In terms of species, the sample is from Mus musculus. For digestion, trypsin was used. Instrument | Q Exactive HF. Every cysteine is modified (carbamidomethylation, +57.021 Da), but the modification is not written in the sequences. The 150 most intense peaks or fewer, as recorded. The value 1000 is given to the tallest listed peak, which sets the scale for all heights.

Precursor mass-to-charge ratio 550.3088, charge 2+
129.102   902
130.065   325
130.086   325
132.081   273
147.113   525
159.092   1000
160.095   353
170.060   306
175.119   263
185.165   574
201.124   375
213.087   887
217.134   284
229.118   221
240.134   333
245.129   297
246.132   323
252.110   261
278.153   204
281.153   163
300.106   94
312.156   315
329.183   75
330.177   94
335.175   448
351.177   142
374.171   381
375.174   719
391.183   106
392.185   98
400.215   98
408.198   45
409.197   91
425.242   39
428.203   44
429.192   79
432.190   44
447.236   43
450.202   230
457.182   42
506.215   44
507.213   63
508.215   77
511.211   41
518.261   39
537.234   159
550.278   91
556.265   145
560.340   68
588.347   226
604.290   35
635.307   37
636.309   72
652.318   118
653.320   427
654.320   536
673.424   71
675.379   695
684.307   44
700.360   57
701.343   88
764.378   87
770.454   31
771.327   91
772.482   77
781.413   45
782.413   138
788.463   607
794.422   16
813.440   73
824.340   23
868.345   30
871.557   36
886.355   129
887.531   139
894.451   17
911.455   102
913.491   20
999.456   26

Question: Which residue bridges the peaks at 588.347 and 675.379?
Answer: They sit 87.032 apart, and that matches serine (S) (residue mass 87.032).

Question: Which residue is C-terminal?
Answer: Arginine, written R.

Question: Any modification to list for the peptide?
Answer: No, none to report.

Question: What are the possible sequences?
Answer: DPVLSGAIATR (high)

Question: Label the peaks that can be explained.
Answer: 175.119 -> y1+, 213.087 -> b2+, 312.156 -> b3+, 329.183 -> int. LSGA, 330.177 -> y3-NH3+, 425.242 -> b4+, 588.347 -> y6+, 675.379 -> y7+, 770.454 -> y8-H2O+, 788.463 -> y8+, 887.531 -> y9+

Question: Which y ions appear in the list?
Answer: y1, y6, y7, y8 and y9.

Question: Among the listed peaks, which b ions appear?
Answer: b2, b3 and b4.

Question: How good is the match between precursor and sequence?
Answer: Expected m/z 550.3089; deviation -0.3 ppm.

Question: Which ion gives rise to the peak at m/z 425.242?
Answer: The peak at m/z 425.242 is b4+: the first 4 residues (DPVL), charge 1+.